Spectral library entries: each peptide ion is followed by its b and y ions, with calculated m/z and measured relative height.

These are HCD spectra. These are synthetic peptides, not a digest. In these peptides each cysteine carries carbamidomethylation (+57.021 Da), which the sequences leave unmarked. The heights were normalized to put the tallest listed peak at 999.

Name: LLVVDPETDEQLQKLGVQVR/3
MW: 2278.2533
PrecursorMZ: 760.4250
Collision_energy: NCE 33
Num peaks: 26
175.119 61 y1
227.175 681 b2
274.187 16 y2
326.244 207 b3
402.246 74 y3
501.314 28 y4
520.832 10 y9^2+
540.339 16 b5
558.336 237 y5
649.383 64 y11^2+
671.420 181 y6
706.896 47 y12^2+
757.420 172 y13^2+
799.515 139 y7
821.942 61 y14^2+
861.470 65 b15^2+
870.468 999 y15^2+
927.573 157 y8
927.981 305 y16^2+
977.516 183 y17^2+
1027.050 117 y18^2+
1040.657 88 y9
1168.716 62 y10
1297.759 37 y11
1412.786 33 y12
1513.833 10 y13

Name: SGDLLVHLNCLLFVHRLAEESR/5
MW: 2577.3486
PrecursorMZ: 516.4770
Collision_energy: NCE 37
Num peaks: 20
145.061 214 b2
175.119 193 y1
260.088 276 b3
262.151 482 y2
373.172 56 b4
391.194 93 y3
430.733 49 y7^2+
499.262 360 y8^2+
548.797 406 y9^2+
622.331 999 y10^2+
665.351 151 y16^3+
678.873 588 y11^2+
704.357 140 y6
722.383 51 b7
735.415 94 y12^2+
815.430 75 y13^2+
872.452 286 y14^2+
928.994 279 y15^2+
997.517 83 y8
997.523 83 y16^2+

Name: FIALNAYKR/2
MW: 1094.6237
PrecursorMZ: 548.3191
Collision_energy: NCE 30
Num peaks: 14
175.119 104 y1
261.160 299 b2
303.214 11 y2
326.182 33 y5^2+
332.197 209 b3
382.724 71 y6^2+
418.243 277 y7^2+
445.281 12 b4
466.277 60 y3
537.314 121 y4
651.357 284 y5
764.441 268 y6
835.478 999 y7
948.562 48 y8

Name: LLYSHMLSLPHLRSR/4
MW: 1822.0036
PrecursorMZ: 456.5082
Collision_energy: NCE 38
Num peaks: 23
175.119 136 y1
227.175 77 b2
262.151 51 y2
334.701 16 y5^2+
383.228 310 y6^2+
418.252 22 y3
439.770 91 y7^2+
449.587 295 y11^3+
478.598 75 y12^3+
483.286 302 y8^2+
532.952 33 y13^3+
539.828 721 y9^2+
570.647 17 y14^3+
605.348 999 y10^2+
668.395 32 y5
673.877 145 y11^2+
717.393 209 y12^2+
765.448 126 y6
798.925 26 y13^2+
878.532 12 y7
965.564 28 y8
1078.648 22 y9
1209.688 11 y10

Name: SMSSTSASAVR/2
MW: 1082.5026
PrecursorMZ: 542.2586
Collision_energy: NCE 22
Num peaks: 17
175.119 36 y1
219.080 434 b2
274.187 22 y2
306.112 145 b3
345.224 30 y3
393.144 41 b4
432.257 111 y4
433.222 98 y9^2+
494.192 39 b5
498.743 52 y10^2+
503.294 144 y5
581.224 11 b6
590.326 301 y6
652.261 14 b7
691.373 208 y7
778.405 243 y8
865.437 999 y9

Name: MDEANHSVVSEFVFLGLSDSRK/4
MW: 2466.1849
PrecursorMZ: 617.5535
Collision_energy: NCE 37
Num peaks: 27
147.113 111 y1
169.096 32 y4^3+
247.075 147 b2
296.656 19 y5^2+
353.198 51 y6^2+
376.117 21 b3
381.709 66 y7^2+
390.246 360 y3
393.148 23 b7^2+
438.251 66 y8^2+
505.273 102 y4
511.785 71 y9^2+
592.305 315 y5
600.253 59 b11^2+
698.256 24 b6
705.389 152 y6
762.410 999 y7
785.288 60 b7
853.398 25 b15^2+
875.495 325 y8
884.357 67 b8
983.425 72 b9
1022.563 314 y9
1070.457 26 b10
1121.631 45 y10
1199.500 104 b11
1346.568 59 b12

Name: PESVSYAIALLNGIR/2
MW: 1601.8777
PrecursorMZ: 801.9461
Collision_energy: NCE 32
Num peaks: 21
175.119 157 y1
227.103 643 b2
288.203 40 y2
314.135 702 b3
345.224 68 y3
413.203 194 b4
459.267 117 y4
500.235 99 b5
572.352 202 y5
663.298 46 b6
685.436 226 y6
734.336 79 b7
756.473 738 y7
869.557 599 y8
918.457 53 b9
940.594 884 y9
1103.657 478 y10
1190.689 999 y11
1289.758 212 y12
1376.790 532 y13
1505.832 124 y14

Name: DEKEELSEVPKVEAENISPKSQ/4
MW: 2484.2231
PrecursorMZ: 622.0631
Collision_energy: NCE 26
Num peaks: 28
147.076 700 y1
230.132 56 y4^2+
234.108 65 y2
245.077 104 b2
273.648 96 y5^2+
330.190 45 y6^2+
362.203 102 y3
373.172 59 b3
459.256 776 y4
480.711 90 b8^2+
546.288 999 y5
601.307 57 y11^2+
647.321 56 b17^3+
659.372 138 y6
676.332 100 b18^3+
692.354 75 b12^2+
713.880 166 y13^2+
744.341 107 b6
751.381 72 b20^3+
756.875 117 b13^2+
773.415 83 y7
792.394 150 b14^2+
827.936 54 y15^2+
831.373 59 b7
856.915 290 b15^2+
913.936 766 b16^2+
960.416 288 b8
1059.484 240 b9